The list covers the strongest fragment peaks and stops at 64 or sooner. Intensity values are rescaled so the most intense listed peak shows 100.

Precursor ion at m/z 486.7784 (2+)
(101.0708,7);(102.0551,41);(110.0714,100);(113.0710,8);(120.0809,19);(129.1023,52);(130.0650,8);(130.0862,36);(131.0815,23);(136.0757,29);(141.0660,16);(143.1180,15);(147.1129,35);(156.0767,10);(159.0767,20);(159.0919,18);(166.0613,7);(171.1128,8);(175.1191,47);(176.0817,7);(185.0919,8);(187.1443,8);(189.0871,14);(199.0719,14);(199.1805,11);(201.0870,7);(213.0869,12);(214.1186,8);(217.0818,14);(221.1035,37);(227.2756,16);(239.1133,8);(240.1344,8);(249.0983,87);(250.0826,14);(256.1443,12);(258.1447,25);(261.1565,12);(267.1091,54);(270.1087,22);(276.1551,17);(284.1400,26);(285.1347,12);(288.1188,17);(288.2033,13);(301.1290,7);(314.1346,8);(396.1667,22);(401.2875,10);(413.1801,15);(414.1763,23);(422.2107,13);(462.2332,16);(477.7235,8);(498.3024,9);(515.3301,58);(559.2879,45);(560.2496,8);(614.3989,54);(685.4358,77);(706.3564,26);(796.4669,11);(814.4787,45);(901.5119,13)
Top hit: ASEAVNLLR
How sure: confident
Cleavages seen: 8 of 8 | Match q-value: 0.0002 | Neutral mass: 971.542 Da | Specificity: one end was not made by the enzyme
Peak annotations:
(101.0708,7) <none>;(102.0551,41) <immonium E>;(110.0714,100) <none>;(113.0710,8) <none>;(120.0809,19) <none>;(129.1023,52) <none>;(130.0650,8) <none>;(130.0862,36) <none>;(131.0815,23) <a2>;(136.0757,29) <none>;(141.0660,16) <b2-H2O>;(143.1180,15) <none>;(147.1129,35) <none>;(156.0767,10) <none>;(159.0767,20) <b2>;(159.0919,18) <none>;(166.0613,7) <none>;(171.1128,8) <none>;(175.1191,47) <y1>;(176.0817,7) <none>;(185.0919,8) <none>;(187.1443,8) <none>;(189.0871,14) <none>;(199.0719,14) <none>;(199.1805,11) <none>;(201.0870,7) <none>;(213.0869,12) <none>;(214.1186,8) <none>;(217.0818,14) <none>;(221.1035,37) <none>;(227.2756,16) <none>;(239.1133,8) <none>;(240.1344,8) <none>;(249.0983,87) <none>;(250.0826,14) <none>;(256.1443,12) <none>;(258.1447,25) <none>;(261.1565,12) <none>;(267.1091,54) <none>;(270.1087,22) <b3-H2O>;(276.1551,17) <none>;(284.1400,26) <none>;(285.1347,12) <none>;(288.1188,17) <b3>;(288.2033,13) <y2>;(301.1290,7) <none>;(314.1346,8) <none>;(396.1667,22) <none>;(401.2875,10) <y3>;(413.1801,15) <none>;(414.1763,23) <none>;(422.2107,13) <none>;(462.2332,16) <none>;(477.7235,8) <none>;(498.3024,9) <y4-NH3>;(515.3301,58) <y4>;(559.2879,45) <none>;(560.2496,8) <none>;(614.3989,54) <y5>;(685.4358,77) <y6>;(706.3564,26) <none>;(796.4669,11) <y7-H2O>;(814.4787,45) <y7>;(901.5119,13) <y8>

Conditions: The proteins underwent trypsin digestion. Fragmentation by HCD.